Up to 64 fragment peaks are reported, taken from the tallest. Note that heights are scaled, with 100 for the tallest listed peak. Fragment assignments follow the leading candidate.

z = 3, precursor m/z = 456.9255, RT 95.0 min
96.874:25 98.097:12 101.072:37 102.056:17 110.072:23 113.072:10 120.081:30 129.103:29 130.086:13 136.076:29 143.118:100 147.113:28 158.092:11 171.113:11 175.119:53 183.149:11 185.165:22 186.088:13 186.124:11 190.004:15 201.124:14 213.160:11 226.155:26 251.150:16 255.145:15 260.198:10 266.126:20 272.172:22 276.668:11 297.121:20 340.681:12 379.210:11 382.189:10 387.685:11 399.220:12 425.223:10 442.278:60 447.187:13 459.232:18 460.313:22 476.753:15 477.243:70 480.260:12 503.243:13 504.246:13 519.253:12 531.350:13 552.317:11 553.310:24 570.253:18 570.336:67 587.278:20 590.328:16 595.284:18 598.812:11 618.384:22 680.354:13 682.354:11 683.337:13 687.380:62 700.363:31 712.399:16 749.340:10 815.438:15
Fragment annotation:
- y1 +R, 175.119
- y2 +P, 272.172
- y4 +GL, 442.278
- y5 +Q, 570.336
- b1 +[+57.0215]-Q, 186.088
- b5, 587.278
- b6 +I, 700.363
- y2-NH3, 255.145
- y5-NH3, 553.310
- b5-NH3, 570.253
- b6-H2O, 682.354
- b6-NH3, 683.337
- a1, 158.092
- immonium Q, 101.072
Candidate peptides:
* [+57.0215]-QKTGDIVQGLPR (confidence 70%)
* QK[+57.0215]TGDIVQGLPR (confidence 15%)
The peaks do not settle the modification site.

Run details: Recorded for this sample: organism: Synechococcus; treatment: cyanophage infection. Digestion: trypsin. Spectra were acquired by HCD fragmentation; the instrument was Q Exactive.